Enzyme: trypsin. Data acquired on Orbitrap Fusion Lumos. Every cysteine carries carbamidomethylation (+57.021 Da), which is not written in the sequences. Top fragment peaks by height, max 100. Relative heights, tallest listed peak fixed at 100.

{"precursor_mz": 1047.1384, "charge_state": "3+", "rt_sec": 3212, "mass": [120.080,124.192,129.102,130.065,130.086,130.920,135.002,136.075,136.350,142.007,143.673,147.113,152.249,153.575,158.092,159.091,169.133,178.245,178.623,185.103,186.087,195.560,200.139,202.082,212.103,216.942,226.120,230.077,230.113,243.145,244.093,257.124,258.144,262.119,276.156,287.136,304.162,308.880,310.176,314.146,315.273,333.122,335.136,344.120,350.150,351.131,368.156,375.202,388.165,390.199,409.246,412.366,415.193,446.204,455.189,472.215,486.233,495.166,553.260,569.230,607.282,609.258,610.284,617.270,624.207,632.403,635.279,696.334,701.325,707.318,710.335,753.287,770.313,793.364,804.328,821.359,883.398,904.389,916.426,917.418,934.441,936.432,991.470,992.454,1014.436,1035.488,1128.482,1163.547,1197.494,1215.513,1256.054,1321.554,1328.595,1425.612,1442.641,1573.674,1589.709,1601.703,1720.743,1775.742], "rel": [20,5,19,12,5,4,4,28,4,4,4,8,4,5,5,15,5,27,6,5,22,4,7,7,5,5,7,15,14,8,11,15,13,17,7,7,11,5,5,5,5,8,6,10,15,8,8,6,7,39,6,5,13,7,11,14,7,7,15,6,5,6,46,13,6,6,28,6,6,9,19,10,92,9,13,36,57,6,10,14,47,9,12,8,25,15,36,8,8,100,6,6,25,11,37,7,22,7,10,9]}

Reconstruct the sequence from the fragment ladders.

Neutral mass 3138.393 Da (precursor m/z 1047.1384, 3+).

In the y series, reading runs from the C-terminus and begins at water plus a proton (19.018):
y1 147.113: +128.095 = K
y2 276.156: +129.043 = E
y3 390.199: +114.043 = N
y4 553.260: +163.061 = Y
y5 610.284: +57.024 = G
y6 770.313: +160.029 = C(+57.02)
y7 883.398: +113.085 = L/I
y8 1014.436: +131.038 = M
y9 1128.482: +114.046 = N
y10 1215.513: +87.031 = S
y11 1328.595: +113.082 = L/I
y12 1442.641: +114.046 = N
y13 1589.709: +147.068 = F
y14 1720.743: +131.034 = M
Going from the last y ion to the whole peptide (MH+): 1418.66 = a stretch of undetermined residues

b ions read from the N-terminal end; the starting point is a proton (1.007):
b2 230.077: +229.070 = maybe D + N; order not shown
b3 344.120: +114.043 = N
b4 472.215: +128.095 = K
b5 635.279: +163.064 = Y
b6 821.359: +186.080 = W
b7 934.441: +113.082 = L/I
b8 1035.488: +101.047 = T
b9 1163.547: +128.059 = Q

Between the cleavages of b 1163.547 and y 1720.743, by the precursor mass: 256.12 = perhaps Q + Q

Reading, N- to C-terminus: [229.070 Da]NKYWLTQ[256.12 Da]MFNLSNMLCGYNEK (unresolved stretches are given as masses). L = Leu or Ile.

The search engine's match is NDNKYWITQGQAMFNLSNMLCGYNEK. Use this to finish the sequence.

Gap 229.070 -> ND (229.070)
Gap 256.12 -> GQA (256.117)
The whole peptide comes to 3138.400 Da, against 3138.393 measured.

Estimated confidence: 99%
What each peak is: 120.080 is F immonium; 129.102 is y1-H2O; 130.086 is y1-NH3; 136.075 is Y immonium; 147.113 is y1; 158.092 is int. QG-CO; 159.091 is W immonium; 186.087 is int. QG; 202.082 is a2; 212.103 is int. TQ-H2O; 230.077 is b2; 230.113 is int. TQ; 243.145 is int. NK; 244.093 is int. NE; 257.124 is int. GQA; 258.144 is y2-H2O; 262.119 is int. FN; 276.156 is y2; 287.136 is int. TQG; 314.146 is int. QGQ; 333.122 is int. SNM; 335.136 is int. GYN; 344.120 is b3; 350.150 is int. YW; 375.202 is int. FNL; 388.165 is int. GQAM; 390.199 is y3; 415.193 is int. TQGQ; 446.204 is int. LSNM; 455.189 is b4-NH3; 472.215 is b4; 495.166 is int. CGYN; 553.260 is y4; 607.282 is a5; 610.284 is y5; 617.270 is b5-H2O; 635.279 is b5; 701.325 is b12-H2O^2; 710.335 is b12^2; 753.287 is y6-NH3; 770.313 is y6; 793.364 is a6; 804.328 is b6-NH3; 821.359 is b6; 883.398 is y7; 916.426 is b7-H2O; 917.418 is b7-NH3; 934.441 is b7; 1014.436 is y8; 1035.488 is b8; 1128.482 is y9; 1163.547 is b9; 1197.494 is y10-H2O; 1215.513 is y10; 1328.595 is y11; 1425.612 is y12-NH3; 1442.641 is y12; 1589.709 is y13; 1720.743 is y14